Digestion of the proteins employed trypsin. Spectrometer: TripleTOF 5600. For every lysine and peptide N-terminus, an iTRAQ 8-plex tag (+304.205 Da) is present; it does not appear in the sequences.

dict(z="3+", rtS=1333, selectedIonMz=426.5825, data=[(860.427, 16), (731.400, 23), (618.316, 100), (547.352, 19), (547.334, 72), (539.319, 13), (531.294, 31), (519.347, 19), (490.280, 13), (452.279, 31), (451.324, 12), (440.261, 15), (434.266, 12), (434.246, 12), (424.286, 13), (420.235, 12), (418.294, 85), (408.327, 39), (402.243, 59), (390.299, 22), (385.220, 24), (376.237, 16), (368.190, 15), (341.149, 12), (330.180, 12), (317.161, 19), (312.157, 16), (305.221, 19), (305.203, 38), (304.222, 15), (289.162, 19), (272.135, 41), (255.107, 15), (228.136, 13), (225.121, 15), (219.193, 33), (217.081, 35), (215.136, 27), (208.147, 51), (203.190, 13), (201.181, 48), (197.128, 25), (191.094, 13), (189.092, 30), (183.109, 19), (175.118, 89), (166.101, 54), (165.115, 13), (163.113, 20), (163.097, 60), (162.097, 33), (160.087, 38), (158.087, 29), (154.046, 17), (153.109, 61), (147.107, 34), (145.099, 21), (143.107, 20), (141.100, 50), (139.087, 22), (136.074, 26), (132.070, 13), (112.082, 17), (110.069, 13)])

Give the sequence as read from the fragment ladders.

Precursor record: m/z 426.5825 | charge 3+ | neutral mass 1276.726 Da.

From a start of water plus a proton (19.018), the y ions read from the C-terminal end:
y1 175.118: +156.100 = R
y2 289.162: +114.044 = N
y3 402.243: +113.081 = L/I
y5 618.316: +216.073 = a gap that fits D + T, or E + S (order open)
y6 731.400: +113.084 = L/I
The last y ion falls 546.33 short of MH+, which corresponds to a gap that fits E + L/I, after taking off the terminal +304.21 (order open)

b ladder, read from the N-terminal end, beginning with a proton (1.007):
b1 418.294: +417.287 = L/I with the terminal +304.21
b2 547.334: +129.040 = E

The steps fix LEL[216.073]LNR, where a mass stands for residues that they leave open. I and L are not distinguished.

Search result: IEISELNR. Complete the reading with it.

Gap 216.073 -> SE (216.075)
Its calculated mass is 1276.729 Da, and the precursor gives 1276.726.

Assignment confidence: 0.99
Assignments: 175.12 (y1+) | 272.14 (y2-NH3+) | 289.16 (y2+) | 385.22 (y3-NH3+) | 390.30 (a1+) | 402.24 (y3+) | 418.29 (b1+) | 547.33 (b2+) | 618.32 (y5+) | 731.40 (y6+)